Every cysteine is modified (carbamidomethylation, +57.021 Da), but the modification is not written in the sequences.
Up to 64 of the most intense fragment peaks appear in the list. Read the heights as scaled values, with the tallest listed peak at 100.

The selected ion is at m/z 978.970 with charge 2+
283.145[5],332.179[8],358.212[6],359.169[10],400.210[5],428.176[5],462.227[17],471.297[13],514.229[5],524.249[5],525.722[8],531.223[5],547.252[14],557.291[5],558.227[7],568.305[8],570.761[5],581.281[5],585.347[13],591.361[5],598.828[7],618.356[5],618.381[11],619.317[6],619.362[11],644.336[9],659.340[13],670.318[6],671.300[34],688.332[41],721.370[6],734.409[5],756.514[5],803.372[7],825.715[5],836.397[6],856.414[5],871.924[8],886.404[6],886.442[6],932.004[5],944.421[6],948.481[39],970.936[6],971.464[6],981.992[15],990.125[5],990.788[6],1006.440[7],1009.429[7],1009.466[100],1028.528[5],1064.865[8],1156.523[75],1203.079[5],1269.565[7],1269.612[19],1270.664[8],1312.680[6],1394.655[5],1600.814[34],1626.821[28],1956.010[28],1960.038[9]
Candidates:
#1 SENPFLLFPSDFTNNSK (90%)
Modified residues: none
Elemental formula: C89H129N21O29
Monoisotopic mass: 1955.9265 Da
Matched intensity: 52%
Cleavages seen: 7 of 16
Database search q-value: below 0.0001
Taxon: Flavobacterium johnsoniae
Precursor neutral mass: 1955.925 Da
Residues whose order the peaks leave open: S1-N3, F5-L6, P9-F12, N14-K17
Labelled peaks: 358.212 internal-PFL; 359.169 internal-NPF; 428.176 b4; 462.227 y4; 471.297 internal-PFLL; 558.227 b5-NH3; 670.318 b6-H2O; 671.300 b6-NH3; 688.332 b6; 948.481 b8; 1009.466 y9; 1028.528 b9-NH3; 1156.523 y10; 1269.612 y11; 1394.655 b12; 1626.821 y14

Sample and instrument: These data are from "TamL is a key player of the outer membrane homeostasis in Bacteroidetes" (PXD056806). The analysed material came from Flavobacterium johnsoniae. Sample details: medium: CYE medium. The digesting enzyme was trypsin. The experiment used timsTOF Pro as its mass spectrometer.